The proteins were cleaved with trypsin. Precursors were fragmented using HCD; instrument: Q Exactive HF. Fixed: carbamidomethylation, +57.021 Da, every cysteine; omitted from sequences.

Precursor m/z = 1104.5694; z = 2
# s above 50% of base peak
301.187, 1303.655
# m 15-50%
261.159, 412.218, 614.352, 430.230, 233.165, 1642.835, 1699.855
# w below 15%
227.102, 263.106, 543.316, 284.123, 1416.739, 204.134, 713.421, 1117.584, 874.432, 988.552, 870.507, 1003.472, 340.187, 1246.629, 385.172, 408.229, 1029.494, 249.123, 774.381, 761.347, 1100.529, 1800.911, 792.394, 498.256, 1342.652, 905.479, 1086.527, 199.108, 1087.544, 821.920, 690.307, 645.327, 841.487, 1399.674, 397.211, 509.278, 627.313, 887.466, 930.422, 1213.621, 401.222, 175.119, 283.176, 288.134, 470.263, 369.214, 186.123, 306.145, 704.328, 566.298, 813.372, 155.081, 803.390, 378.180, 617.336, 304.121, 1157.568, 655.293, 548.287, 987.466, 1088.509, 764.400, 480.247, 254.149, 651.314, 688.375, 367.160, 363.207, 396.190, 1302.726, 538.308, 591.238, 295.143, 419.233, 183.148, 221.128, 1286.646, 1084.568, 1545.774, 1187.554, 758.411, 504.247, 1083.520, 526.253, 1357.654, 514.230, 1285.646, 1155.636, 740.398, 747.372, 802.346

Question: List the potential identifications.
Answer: {"LFFTGPEIGEEFQVAIEPGK": "almost certain"}

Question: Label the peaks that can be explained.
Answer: int. GP at 155.081; y2-H2O at 186.123; int. PE-CO at 199.108; y2 at 204.134; int. FT-CO at 221.128; int. PE at 227.102; a2 at 233.165; int. FT at 249.123; b2 at 261.159; y3-H2O at 283.176; int. GPE at 284.123; int. FTG-H2O at 288.134; int. FF at 295.143; y3 at 301.187; int. FTG at 306.145; int. PEI at 340.187; int. FFT-H2O at 378.180; int. TGPE at 385.172; int. FFT at 396.190; int. GPEI at 397.211; b3 at 408.229; y4-H2O at 412.218; y4 at 430.230; int. EFQV at 504.247; b4 at 509.278; int. PEIGE at 526.253; y5 at 543.316; b5-H2O at 548.287; b5 at 566.298; y6 at 614.352; int. PEIGEE at 655.293; y7 at 713.421; a7 at 764.400; b7-H2O at 774.381; b7 at 792.394; y15++ at 821.920; y8 at 841.487; b8-H2O at 887.466; b8 at 905.479; y9 at 988.552; y10 at 1117.584; y11 at 1246.629; y12-H2O at 1285.646; y12-H2O iso1 at 1286.646; y12 at 1303.655; y13 at 1416.739; y14 at 1545.774; y15 at 1642.835; y16 at 1699.855; y17 at 1800.911

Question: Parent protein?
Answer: Pyruvate carboxylase (pdam_00006528, A0A3M6THW2, Pocillopora damicornis), residues 1031 to 1050; it is shared, with other genes numbering 1.